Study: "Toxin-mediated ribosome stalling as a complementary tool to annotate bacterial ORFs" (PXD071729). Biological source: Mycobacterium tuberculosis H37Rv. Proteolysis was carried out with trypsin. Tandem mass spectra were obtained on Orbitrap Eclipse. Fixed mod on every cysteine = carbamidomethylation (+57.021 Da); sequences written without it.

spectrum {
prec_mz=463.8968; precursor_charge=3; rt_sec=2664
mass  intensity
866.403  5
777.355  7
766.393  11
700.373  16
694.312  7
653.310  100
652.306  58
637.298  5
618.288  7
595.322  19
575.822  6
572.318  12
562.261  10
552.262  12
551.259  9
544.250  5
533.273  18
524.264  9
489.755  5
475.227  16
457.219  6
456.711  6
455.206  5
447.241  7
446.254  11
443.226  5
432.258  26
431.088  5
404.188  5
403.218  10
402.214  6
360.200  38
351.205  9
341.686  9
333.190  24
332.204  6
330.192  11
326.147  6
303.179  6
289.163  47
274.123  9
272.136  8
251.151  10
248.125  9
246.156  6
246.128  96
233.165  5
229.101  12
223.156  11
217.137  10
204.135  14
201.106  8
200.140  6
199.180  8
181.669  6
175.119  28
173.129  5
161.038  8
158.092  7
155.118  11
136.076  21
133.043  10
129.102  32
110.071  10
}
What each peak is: y1 175.119, y2 246.156, y3 333.190, y4 432.258, y5 595.322, b2 251.151, b6 637.298, b7 694.312, y1-17 158.092, y5-18(2+) 289.163, b3-18 332.204, b8-18 777.355, a2 223.156, immonium H 110.071, immonium Y 136.076
Best match: HLVGDDGTYVSAR
How sure: 0.99
Modified residues: none
Molecular formula: C59H92N18O21
Precursor mass error: +0.1 ppm
Backbone bonds with an ion: 8 of 12
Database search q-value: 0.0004
Protein's organism: Mycobacterium tuberculosis
Probably mixed in: AKQDLLDHGSIDSDGQR, charge 4, m/z 464.48; its peaks: b2 200.140, y2 303.179, y3 360.200, b4 443.226, y4 475.227, y5 562.261